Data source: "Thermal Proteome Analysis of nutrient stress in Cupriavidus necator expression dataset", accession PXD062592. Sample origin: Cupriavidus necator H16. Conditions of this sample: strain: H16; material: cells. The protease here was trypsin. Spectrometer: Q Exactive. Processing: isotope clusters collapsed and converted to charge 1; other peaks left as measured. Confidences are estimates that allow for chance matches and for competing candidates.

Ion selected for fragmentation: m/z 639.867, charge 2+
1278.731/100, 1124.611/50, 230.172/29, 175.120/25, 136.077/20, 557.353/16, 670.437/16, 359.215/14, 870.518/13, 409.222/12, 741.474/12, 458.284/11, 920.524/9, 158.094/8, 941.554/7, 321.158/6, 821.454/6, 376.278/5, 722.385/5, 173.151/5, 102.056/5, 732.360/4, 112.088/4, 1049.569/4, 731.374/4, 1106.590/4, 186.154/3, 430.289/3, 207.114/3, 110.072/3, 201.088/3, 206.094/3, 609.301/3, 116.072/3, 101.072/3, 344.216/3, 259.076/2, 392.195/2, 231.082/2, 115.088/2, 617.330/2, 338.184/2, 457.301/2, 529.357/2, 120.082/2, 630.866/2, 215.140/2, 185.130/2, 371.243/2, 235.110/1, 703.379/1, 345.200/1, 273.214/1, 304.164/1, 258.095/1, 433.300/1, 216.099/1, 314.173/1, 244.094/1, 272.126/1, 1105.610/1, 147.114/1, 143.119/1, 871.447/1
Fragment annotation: 175.120 -> y(1); 338.184 -> y(2); 409.222 -> y(3); 609.301 -> y(5); 722.385 -> y(6); 821.454 -> y(7); 920.524 -> y(8); 359.215 -> b(1); 458.284 -> b(2); 557.353 -> b(3); 670.437 -> b(4); 741.474 -> b(5); 870.518 -> b(6); 941.554 -> b(7); 158.094 -> y(1)-NH3; 321.158 -> y(2)-NH3; 392.195 -> y(3)-NH3; 430.289 -> a(2); 529.357 -> a(3); 630.866 -> p-H2O²⁺; 1278.731 -> p; 185.130 -> LA internal; 201.088 -> AE internal; 207.114 -> AY-CO internal; 235.110 -> AY internal; 272.126 -> AEA internal; 314.173 -> LAE internal; 102.056 -> immonium E; 112.088 -> immonium R-NH3; 136.077 -> immonium Y; 230.172 -> tag ion
Candidate peptides:
- (+229.16)-EVVLAEAYR (0.99)
PTMs: a TMT 6/10/11-plex tag on the N-terminus; Chemical formula: C55[13C]4H96N13[15N]O17; Calculated monoisotopic mass: 1277.7182 Da; Source protein: Protein HflC (hflC1, Q0K970); Residues: 216-224; Order not fixed by the main ion series: none